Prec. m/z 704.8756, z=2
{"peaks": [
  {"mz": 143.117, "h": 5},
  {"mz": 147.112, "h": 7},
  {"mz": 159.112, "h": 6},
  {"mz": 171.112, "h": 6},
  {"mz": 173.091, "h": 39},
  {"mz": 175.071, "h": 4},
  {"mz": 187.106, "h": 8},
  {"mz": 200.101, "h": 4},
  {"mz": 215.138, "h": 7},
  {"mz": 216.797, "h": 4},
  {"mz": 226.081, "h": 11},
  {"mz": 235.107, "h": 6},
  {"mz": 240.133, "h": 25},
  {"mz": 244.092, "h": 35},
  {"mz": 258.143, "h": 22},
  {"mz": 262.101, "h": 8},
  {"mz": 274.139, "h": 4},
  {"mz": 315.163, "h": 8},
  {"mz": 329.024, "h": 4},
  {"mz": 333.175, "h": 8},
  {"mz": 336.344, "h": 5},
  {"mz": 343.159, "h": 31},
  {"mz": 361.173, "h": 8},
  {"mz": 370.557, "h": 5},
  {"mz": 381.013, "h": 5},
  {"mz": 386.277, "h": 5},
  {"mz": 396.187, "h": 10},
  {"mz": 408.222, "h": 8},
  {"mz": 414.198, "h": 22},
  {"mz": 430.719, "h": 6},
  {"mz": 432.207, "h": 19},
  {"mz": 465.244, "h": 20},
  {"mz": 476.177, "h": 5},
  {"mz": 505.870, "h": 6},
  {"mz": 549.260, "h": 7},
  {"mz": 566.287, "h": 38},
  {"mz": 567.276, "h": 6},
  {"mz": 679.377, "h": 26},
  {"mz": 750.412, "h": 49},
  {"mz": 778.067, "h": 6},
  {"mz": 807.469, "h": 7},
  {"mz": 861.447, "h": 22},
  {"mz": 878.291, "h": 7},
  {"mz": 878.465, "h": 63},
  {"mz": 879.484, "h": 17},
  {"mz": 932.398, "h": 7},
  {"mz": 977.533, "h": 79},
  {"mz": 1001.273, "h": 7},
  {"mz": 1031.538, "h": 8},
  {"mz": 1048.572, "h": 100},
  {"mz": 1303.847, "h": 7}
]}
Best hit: SSSVAVQAITGNFK (very strong, 99%)
Modified residues: none; Molecular formula: C61H101N17O21; Theoretical neutral mass: 1407.7358 Da; Precursor mass error: +0.6 ppm; Bond coverage: 11 of 13; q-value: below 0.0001; Protein: Nuclear pore complex protein Nup155 (NUP155, O75694); Protein positions: 1368-1381; Specificity: one end was not made by the enzyme; Stretches of unproven order: N12-F13
Ions assigned:
y1 147.112
y3 408.222
y4 465.244
y5 566.287
y6 679.377
y7 750.412
y8 878.465
y9 977.533
y10 1048.572
b2 175.071
b3 262.101
b4 361.173
b5 432.207
y5-NH3 549.260
y8-NH3 861.447
y10-NH3 1031.538
b3-H2O 244.092
b4-H2O 343.159
b5-H2O 414.198
a4 333.175
internal-VA-CO 143.117
internal-SV-CO 159.112
internal-VA 171.112
internal-SV 187.106
internal-QA 200.101
internal-IT 215.138
internal-SVA-H2O 240.133
internal-SVA 258.143
internal-SSV 274.139

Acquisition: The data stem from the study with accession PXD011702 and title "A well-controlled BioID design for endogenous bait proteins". The specimen is from Homo sapiens. Conditions of this sample: strain: HCT116; material: cells; treatment: doxorubicin and biotin; dose: doxorubicin 1 µM; biotin 50 µM; time: 24 h; medium: McCoy's 5A with dialyzed FBS; extract: streptavidin enrichment of biotinylated proteins. Digested with trypsin. Measurements were performed with Q Exactive as the instrument. Charge deconvolution was applied to those fragments whose charge was readable.